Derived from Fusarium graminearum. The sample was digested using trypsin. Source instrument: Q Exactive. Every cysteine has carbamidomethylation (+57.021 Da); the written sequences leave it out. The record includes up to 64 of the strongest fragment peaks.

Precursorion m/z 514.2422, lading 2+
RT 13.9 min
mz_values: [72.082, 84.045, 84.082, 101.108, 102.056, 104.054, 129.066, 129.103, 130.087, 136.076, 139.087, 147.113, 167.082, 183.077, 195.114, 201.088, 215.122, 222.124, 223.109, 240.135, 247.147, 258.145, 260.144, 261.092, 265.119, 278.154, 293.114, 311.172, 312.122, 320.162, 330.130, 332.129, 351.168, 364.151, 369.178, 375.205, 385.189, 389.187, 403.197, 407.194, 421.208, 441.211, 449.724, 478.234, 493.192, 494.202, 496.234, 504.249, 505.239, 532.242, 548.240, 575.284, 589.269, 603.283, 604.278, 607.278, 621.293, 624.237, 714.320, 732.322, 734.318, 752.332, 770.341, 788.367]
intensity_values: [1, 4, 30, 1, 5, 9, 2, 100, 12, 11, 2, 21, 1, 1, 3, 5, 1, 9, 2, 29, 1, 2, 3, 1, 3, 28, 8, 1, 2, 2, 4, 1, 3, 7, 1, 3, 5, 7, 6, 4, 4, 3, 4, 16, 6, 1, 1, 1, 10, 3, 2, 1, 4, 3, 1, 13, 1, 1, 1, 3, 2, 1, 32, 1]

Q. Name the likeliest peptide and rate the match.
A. EKYEAEMK
Match probability: 0.99
Lower-ranked matches: none

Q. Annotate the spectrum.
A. 147.113 y1, 278.154 y2, 407.194 y3, 478.234 y4, 607.278 y5, 770.341 y6, 449.724 y7²⁺, 258.145 b2, 421.208 b3, 621.293 b5, 129.103 y1-H2O, 130.087 y1-NH3, 260.144 y2-H2O, 389.187 y3-H2O, 589.269 y5-H2O, 752.332 y6-H2O, 441.211 y7-NH3²⁺, 240.135 b2-H2O, 403.197 b3-H2O, 532.242 b4-H2O, 603.283 b5-H2O, 732.322 b6-H2O, 102.056 a1, 505.239 parent-H2O²⁺, 183.077 int. EA-H2O, 201.088 int. EA, 261.092 int. EM, 265.119 int. YE-CO, 293.114 int. YE, 312.122 int. EAE-H2O, 330.130 int. EAE, 332.129 int. AEM, 364.151 int. YEA, 493.192 int. YEAE, 84.045 imm. E-H2O, 84.082 imm. K-NH3, 101.108 imm. K, 104.054 imm. M, 136.076 imm. Y

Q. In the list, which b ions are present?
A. b2, b3 and b5.

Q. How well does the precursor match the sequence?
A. Calculated m/z: 514.2419; error: +0.6 ppm.

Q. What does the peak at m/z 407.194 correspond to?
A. Ion y3 is the peak at m/z 407.194: the last 3 residues (EMK), charge 1+.